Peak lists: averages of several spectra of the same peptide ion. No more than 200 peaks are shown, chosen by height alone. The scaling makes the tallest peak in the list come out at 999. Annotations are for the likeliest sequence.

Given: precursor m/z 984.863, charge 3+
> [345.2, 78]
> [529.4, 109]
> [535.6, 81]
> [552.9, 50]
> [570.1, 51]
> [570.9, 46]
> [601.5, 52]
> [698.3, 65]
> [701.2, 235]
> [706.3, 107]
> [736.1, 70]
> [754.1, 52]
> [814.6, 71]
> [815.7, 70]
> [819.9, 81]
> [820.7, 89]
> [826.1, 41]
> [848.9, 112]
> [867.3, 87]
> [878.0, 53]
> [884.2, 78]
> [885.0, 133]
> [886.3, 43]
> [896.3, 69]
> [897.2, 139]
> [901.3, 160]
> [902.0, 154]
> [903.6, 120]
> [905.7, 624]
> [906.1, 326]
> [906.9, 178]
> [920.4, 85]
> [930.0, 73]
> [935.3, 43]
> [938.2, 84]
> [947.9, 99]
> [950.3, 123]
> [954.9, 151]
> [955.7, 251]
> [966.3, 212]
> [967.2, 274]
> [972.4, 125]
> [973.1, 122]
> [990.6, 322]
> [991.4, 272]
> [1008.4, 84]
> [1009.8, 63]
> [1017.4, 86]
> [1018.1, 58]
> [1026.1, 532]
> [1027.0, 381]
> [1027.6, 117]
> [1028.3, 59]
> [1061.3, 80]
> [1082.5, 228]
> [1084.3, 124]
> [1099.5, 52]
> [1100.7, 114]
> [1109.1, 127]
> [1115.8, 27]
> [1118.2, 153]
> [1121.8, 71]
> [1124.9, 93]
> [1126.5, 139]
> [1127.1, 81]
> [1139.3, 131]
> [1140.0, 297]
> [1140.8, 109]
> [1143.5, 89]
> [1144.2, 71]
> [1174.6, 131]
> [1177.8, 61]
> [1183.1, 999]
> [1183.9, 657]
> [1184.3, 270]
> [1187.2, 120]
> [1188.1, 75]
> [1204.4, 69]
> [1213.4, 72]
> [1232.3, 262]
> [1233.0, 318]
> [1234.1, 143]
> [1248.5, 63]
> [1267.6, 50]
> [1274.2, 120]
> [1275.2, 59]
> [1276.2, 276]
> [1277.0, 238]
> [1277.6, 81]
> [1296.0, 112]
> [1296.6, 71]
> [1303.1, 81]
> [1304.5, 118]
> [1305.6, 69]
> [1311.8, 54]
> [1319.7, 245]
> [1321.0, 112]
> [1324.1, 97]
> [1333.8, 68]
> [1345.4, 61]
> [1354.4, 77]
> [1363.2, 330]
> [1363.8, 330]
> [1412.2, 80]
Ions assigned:
345.2: y3
570.1: b6-H2O
701.2: y7
901.3: y9
905.7: y18++
954.9: y19++
972.4: y10
990.6: y20++
1026.1: y21++
1082.5: y22++ or y11-H2O
1139.3: y23++
1143.5: b12
1183.1: y24++
1233.0: y25++
1276.2: y26++
1304.5: b27++
1319.7: y27++
1324.1: b28-H2O++
1363.2: y28++
What it could be:
1. LNSSSVSNLAAVGDLLHSSQASLTAALGLR | 99%
Molecular formula: C125H214N38O44; Calculated monoisotopic mass: 2951.5676 Da; Taxon: Rattus norvegicus; Order taken from the database: L1-N2, N8-L9, G13-Q20, S22-L23, T24-L27, G28-R30

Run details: Sample origin: Rattus norvegicus. The method of fragmentation was CID. Fragment masses are of low resolution, good to about 0.5 m/z.